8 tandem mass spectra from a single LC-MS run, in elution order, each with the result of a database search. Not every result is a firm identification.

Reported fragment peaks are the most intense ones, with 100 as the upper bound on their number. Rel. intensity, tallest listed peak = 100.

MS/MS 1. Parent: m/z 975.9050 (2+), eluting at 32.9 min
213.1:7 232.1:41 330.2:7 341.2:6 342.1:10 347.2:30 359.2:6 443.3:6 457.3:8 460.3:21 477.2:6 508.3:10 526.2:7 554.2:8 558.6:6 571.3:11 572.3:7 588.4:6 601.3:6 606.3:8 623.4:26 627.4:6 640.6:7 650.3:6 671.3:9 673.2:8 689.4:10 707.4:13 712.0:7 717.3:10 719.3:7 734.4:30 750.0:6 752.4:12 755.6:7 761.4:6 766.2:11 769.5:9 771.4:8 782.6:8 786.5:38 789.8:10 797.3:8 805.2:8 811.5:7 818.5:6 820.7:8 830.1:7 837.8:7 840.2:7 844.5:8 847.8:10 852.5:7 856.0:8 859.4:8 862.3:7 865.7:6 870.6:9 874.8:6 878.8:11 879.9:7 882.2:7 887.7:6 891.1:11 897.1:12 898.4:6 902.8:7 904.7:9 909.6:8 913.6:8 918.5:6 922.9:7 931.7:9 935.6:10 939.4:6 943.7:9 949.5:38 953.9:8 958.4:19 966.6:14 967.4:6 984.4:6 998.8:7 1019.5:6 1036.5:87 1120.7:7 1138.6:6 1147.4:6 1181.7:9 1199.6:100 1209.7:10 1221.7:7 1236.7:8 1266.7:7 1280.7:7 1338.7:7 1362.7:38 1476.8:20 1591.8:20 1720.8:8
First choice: ETEDNYYSYYYLN[Deamidated]GR
Posterior probability: 99%
PTMs: deamidation on N13
Formula: C88H115N19O32
Matched intensity: 51%
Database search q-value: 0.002
Peak identities:
b2-H2O 213.1
y2 232.1
y3-NH3 330.2
b3-H2O 342.1
y3 347.2
y4-NH3 443.3
b4-H2O 457.3
y4 460.3
b5-H2O 571.3
y5-NH3 606.3
y5 623.4
b6-H2O 734.4
b6 752.4
y6-NH3 769.5
y6 786.5
b7-NH3 898.4
y7 949.5
b8-H2O 984.4
y8-NH3 1019.5
y8 1036.5
b9-H2O 1147.4
y9-H2O 1181.7
y9 1199.6
y10 1362.7
y11 1476.8
y12 1591.8
y13 1720.8

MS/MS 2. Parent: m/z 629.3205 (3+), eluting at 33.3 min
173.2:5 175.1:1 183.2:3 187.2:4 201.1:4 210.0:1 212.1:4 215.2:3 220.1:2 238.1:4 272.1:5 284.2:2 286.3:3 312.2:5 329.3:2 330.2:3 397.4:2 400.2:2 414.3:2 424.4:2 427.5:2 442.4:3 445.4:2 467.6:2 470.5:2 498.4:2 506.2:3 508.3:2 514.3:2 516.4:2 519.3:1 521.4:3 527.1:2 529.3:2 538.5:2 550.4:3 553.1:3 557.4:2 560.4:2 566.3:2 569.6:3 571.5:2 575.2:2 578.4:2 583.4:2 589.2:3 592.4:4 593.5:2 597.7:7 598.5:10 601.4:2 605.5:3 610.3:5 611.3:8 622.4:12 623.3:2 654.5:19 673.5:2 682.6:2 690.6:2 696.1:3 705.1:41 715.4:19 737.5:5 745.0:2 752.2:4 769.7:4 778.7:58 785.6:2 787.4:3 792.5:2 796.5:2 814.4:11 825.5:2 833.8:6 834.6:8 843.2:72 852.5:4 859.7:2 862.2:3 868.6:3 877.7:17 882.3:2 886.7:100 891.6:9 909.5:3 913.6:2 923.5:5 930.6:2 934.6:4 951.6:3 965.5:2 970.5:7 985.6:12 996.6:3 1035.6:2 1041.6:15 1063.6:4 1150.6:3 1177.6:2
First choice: LSEFTLSRVDDTFAQR as its M+1 isotope
Posterior probability: 99%
PTMs: none
Formula: C82H129N23O28
Matched intensity: 56%
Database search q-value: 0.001
Peak identities:
a2 173.2
b2-H2O 183.2
b2 201.1
y2-NH3 286.3
b3 330.2
y4 521.4
b5 578.4
y5 622.4
y5 isotope 623.3
y11(2+) 654.5
y12(2+) 705.1
y6 737.5
y13(2+) 778.7
y14(2+) 843.2
y7 852.5
y15-H2O(2+) 877.7
y15(2+) 886.7
b8 934.6
y8 951.6

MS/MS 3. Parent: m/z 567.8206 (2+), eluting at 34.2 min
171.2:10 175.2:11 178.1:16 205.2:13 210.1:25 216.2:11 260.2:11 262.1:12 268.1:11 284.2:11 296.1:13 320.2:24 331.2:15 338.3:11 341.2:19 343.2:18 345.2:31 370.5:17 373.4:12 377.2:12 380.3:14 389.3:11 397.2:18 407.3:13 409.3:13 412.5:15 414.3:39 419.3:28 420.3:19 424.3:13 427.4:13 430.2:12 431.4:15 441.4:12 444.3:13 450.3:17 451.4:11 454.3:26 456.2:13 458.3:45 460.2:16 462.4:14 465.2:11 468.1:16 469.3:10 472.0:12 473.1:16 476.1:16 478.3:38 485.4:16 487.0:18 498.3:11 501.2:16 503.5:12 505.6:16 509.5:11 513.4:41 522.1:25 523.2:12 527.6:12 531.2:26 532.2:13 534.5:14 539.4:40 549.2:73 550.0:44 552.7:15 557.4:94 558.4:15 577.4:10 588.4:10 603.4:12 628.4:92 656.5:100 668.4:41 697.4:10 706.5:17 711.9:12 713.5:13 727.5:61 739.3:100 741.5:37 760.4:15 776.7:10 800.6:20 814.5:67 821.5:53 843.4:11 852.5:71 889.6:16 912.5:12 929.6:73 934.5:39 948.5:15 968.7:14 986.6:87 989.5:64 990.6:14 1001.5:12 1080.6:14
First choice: FGDSAVVLGLR as its M+1 isotope
Posterior probability: 99%
PTMs: none
Formula: C51H84N14O15
Matched intensity: 28%
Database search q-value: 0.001
Peak identities:
y1 175.2
b2 205.2
b3 320.2
y3 345.2
b4 407.3
y4 458.3
b5 478.3
y5 557.4
b6 577.4
y6 656.5
y7 727.5
y8 814.5
y9-NH3 912.5
y9 929.6
y10 986.6

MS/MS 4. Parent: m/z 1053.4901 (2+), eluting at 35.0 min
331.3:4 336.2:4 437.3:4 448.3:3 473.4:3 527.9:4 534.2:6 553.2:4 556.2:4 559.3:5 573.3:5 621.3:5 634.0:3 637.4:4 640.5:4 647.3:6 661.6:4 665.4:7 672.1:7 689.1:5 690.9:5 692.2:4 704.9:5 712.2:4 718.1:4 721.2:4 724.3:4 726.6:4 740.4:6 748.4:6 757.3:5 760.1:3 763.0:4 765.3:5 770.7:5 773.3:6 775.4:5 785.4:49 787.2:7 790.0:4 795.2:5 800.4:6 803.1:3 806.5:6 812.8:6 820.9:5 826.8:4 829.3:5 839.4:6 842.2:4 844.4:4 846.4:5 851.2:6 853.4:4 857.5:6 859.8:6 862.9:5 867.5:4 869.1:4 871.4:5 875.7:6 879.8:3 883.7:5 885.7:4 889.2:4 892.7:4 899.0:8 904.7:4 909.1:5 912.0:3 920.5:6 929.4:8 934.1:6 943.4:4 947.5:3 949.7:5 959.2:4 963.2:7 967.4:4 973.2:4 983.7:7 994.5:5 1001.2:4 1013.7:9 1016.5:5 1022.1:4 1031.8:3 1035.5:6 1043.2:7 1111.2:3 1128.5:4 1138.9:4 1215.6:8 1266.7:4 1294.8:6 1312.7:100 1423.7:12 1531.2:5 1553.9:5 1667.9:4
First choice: DGYTDLQPSDIDPEEVVGR as its M+1 isotope
Posterior probability: 99%
PTMs: none
Formula: C89H137N23O36
Matched intensity: 36%
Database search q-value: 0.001
Peak identities:
y3 331.3
b3 336.2
b4 437.3
b5-H2O 534.2
y5 559.3
a6 637.4
b6-H2O 647.3
b6 665.4
b7-H2O 775.4
y7 785.4
y9 1013.7
y11 1215.6
y12 1312.7
y13-NH3 1423.7
y14 1553.9

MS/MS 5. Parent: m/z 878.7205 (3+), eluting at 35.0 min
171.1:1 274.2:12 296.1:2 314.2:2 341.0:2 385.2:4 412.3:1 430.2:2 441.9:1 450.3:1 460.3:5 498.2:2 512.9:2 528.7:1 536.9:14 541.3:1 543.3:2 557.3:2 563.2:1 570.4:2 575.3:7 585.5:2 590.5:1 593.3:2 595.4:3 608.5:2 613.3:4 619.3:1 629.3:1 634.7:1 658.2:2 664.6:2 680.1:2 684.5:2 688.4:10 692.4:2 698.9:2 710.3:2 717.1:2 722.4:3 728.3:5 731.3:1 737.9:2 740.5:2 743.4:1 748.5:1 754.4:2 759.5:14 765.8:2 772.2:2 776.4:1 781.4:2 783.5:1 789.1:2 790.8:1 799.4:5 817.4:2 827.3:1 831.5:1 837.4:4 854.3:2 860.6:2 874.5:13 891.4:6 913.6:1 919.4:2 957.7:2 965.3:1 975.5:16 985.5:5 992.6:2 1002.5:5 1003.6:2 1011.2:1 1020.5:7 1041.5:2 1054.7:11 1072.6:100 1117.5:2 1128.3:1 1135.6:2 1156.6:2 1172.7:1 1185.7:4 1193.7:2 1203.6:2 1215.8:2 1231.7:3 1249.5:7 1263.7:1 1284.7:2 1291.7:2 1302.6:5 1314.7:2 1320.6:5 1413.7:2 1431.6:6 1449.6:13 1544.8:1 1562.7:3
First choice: TGSGFYDYEN[Deamidated]GGAEIPTDAIDADVR
Posterior probability: 95%
PTMs: deamidation on N10
Formula: C113H164N28O45
Matched intensity: 66%
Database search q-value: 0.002
Peak identities:
y2 274.2
y4 460.3
y10(2+) 536.9
y5-H2O 557.3
y5 575.3
b6 613.3
y13-H2O(2+) 684.5
y6 688.4
b7-H2O 710.3
b7 728.3
y7 759.5
y8 874.5
b8 891.4
y9 975.5
b9 1020.5
y10-H2O 1054.7
y10 1072.6
b10-H2O 1117.5
y11 1185.7
b12 1249.5
b13-H2O 1302.6
y12 1314.7
b13 1320.6
b14-H2O 1431.6
b14 1449.6
b15 1562.7

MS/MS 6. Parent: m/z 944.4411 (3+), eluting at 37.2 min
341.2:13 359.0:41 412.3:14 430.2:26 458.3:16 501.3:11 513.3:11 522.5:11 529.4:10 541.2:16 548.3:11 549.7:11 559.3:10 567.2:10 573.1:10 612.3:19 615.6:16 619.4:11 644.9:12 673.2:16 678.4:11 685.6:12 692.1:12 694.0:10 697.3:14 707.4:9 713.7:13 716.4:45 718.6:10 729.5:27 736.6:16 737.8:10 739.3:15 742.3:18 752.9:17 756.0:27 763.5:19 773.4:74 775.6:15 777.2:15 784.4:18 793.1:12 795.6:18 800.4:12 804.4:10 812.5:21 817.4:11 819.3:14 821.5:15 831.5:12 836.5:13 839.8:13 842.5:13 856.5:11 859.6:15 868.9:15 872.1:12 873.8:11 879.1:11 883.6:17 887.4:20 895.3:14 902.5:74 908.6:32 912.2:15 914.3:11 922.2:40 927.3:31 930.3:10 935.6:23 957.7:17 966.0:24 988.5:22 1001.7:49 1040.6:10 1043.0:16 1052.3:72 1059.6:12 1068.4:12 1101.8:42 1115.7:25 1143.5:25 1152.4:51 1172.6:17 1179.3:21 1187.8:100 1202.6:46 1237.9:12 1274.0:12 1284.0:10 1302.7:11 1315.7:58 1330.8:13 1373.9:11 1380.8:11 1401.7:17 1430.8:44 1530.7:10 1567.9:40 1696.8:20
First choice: AGDDVATVTASFEHDLSNVEGPAGTTNR
Posterior probability: 99%
PTMs: none
Formula: C117H183N35O47
Matched intensity: 51%
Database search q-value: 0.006
Peak identities:
b4-H2O 341.2
y7(2+) or b4 359.0
b5 458.3
y10(2+) or a6 501.3
b6 529.4
y5 548.3
b7-H2O 612.3
y17(3+) 615.6
y6 619.4
y7 716.4
b8 729.5
y8 773.4
y15(2+) 784.4
b9-H2O 812.5
b10-H2O 883.6
y9 902.5
y17(2+) 922.2
b11 988.5
y10 or y19(2+) 1001.7
y20(2+) 1052.3
y21(2+) 1101.8
y11 1115.7
y22(2+) 1152.4
y23(2+) 1187.8
y12 1202.6
y13 1315.7
y27(2+) 1380.8
b14 1401.7
y14 1430.8
y15 1567.9
y16 1696.8

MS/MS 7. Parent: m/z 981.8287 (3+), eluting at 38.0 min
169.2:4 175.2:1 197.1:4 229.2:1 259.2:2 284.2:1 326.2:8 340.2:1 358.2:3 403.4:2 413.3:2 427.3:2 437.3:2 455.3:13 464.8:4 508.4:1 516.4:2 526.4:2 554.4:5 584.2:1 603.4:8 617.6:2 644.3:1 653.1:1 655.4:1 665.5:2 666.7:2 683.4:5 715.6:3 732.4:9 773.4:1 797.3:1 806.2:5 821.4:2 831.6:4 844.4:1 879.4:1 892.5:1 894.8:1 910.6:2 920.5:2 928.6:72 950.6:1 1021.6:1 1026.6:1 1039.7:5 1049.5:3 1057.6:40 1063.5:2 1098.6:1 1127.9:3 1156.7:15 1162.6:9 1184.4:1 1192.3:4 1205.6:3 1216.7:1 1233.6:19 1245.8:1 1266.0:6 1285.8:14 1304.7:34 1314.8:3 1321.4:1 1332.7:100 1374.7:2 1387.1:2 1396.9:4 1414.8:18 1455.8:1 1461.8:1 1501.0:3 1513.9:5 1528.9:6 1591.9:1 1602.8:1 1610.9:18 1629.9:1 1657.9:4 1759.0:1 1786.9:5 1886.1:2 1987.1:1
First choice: GLLEFESDRDAVPVEEVEPVESIVER as its M+1 isotope
Posterior probability: 99%
PTMs: none
Formula: C128H204N32O47
Matched intensity: 78%
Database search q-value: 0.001
Peak identities:
b4 413.3
y8(2+) 464.8
y5 603.4
b11(2+) 617.6
y6 732.4
y14(2+) 806.2
y7 831.6
y8 928.6
y9-H2O 1039.7
y9 1057.6
y20(2+) 1127.9
y10 1156.7
b10 1162.6
y21(2+) 1192.3
b11 1233.6
y22(2+) 1266.0
y11 1285.8
a12 1304.7
b12-H2O 1314.8
b12 1332.7
y12-H2O 1396.9
y12 1414.8
y13 1513.9
b14 1528.9
y14 1610.9
b15 1657.9
b16 1786.9
b17 1886.1

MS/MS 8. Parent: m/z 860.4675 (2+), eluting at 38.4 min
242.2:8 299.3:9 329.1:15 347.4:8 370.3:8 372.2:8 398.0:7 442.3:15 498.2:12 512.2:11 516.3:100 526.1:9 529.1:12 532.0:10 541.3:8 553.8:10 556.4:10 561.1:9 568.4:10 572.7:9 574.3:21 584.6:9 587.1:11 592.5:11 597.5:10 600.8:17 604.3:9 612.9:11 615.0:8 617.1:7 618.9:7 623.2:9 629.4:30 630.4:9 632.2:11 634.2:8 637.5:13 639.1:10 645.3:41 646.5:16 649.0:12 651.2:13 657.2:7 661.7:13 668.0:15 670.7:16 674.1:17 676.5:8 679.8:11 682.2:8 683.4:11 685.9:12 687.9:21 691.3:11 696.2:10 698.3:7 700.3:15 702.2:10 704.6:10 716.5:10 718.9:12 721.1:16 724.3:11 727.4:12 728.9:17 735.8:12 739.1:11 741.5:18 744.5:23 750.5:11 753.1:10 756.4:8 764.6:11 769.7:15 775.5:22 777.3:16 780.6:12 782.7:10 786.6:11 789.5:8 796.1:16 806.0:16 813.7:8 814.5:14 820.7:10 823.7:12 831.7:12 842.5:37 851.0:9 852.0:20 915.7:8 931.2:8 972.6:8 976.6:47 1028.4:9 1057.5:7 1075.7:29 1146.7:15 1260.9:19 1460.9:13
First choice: [Carbamidomethyl]-TTSLNAVSLFIPSNAK
Posterior probability: 75%
Peak identities:
b2-H2O 242.2
b3-H2O 329.1
b3 347.4
b4-H2O 442.3
y5-H2O 498.2
y5 516.3
b5 574.3
y6 629.4
y6 isotope 630.4
b6 645.3
b6 isotope 646.5
b7-NH3 727.4
b7 744.5
y9 976.6
y10 1075.7
y11 1146.7
y12 1260.9
y14 1460.9

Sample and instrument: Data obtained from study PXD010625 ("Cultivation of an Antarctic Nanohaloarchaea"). The sample: run type: fraction series; organism: Candidatus Nanohaloarchaeum antarcticus with Halorubrum lacusprofundi (enrichment co-culture); material: cells (whole cell protein extract); extract: SDS-PAGE gel slice, in-gel trypsin digest; fraction: gel slice 175-315 kDa. Digestion enzyme: trypsin. MS instrument: Orbitrap Fusion Lumos. Fragment tolerance: 0.5 m/z.